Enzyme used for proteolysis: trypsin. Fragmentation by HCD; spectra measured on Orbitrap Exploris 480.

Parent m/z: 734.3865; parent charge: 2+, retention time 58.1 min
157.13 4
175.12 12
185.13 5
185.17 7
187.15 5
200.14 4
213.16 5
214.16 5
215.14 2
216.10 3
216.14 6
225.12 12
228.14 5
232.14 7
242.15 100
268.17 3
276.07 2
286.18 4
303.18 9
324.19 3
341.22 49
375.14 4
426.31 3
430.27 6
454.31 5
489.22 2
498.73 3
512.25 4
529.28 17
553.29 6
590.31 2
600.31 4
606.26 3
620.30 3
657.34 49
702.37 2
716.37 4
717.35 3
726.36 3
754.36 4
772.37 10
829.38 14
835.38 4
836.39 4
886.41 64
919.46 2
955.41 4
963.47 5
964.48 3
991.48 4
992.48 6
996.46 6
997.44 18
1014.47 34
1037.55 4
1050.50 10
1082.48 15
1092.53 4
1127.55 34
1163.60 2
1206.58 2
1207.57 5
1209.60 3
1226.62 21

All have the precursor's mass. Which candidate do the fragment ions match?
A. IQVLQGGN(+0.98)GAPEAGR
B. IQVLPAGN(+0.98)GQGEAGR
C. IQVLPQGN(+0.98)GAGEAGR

Choice A, IQVLQGGN(+0.98)GAPEAGR.

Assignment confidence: 99%
Peaks accounted for: 175.12 (y1), 185.17 (internal VL-CO), 200.14 (internal QV-CO), 213.16 (internal VL), 214.16 (a2), 225.12 (b2-NH3), 228.14 (internal QV), 232.14 (y2), 242.15 (b2), 303.18 (y3), 324.19 (b3-NH3), 341.22 (b3), 426.31 (a4), 454.31 (b4), 498.73 (y11-H2O^2), 512.25 (y5-NH3), 529.28 (y5), 600.31 (y6), 657.34 (y7), 754.36 (y8-H2O), 772.37 (y8), 829.38 (y9), 886.41 (y10), 996.46 (y11-H2O), 997.44 (y11-NH3), 1014.47 (y11), 1127.55 (y12), 1209.60 (y13-NH3), 1226.62 (y13)